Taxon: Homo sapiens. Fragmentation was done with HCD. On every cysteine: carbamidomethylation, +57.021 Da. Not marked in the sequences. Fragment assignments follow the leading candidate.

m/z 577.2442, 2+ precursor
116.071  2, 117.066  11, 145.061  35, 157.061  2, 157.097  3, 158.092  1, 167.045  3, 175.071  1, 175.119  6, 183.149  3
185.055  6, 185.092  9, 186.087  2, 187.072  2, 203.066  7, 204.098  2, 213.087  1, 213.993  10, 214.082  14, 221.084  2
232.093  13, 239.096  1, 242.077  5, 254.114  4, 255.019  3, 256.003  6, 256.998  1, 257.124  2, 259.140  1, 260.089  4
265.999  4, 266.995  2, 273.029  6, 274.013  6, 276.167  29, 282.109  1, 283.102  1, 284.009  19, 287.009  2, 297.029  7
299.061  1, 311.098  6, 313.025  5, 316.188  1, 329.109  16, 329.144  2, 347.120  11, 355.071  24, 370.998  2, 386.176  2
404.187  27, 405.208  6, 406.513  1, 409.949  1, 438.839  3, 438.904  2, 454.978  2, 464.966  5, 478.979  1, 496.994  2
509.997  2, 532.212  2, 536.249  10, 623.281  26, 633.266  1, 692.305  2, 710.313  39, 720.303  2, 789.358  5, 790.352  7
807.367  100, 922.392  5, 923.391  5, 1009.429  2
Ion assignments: 117.066 (a2); 145.061 (b2); 157.061 (int(SS-H2O)); 157.097 (int(PS-CO)); 158.092 (y1-NH3); 175.071 (int(SS)); 175.119 (y1); 185.055 (int(SD-H2O)); 185.092 (int(PS)); 203.066 (int(SD)); 204.098 (a3); 213.087 (int(DP)); 214.082 (b3-H2O); 232.093 (b3); 242.077 (int(GSD-H2O)); 259.140 (y2-NH3); 260.089 (int(GSD)); 276.167 (y2); 329.109 (b4-H2O); 347.120 (b4); 404.187 (y7(2+)); 405.208 (y3); 536.249 (y4); 623.281 (y5); 692.305 (y6-H2O); 710.313 (y6); 789.358 (y7-H2O); 807.367 (y7); 922.392 (y8); 923.391 (y8+i); 1009.429 (y9)
Rank 1: SGSDPSSMETR (high, 99%)
Error: +1.8 ppm
Matched intensity: 71%
Bonds covered: 9 of 10
Stretches of unproven order: S1-G2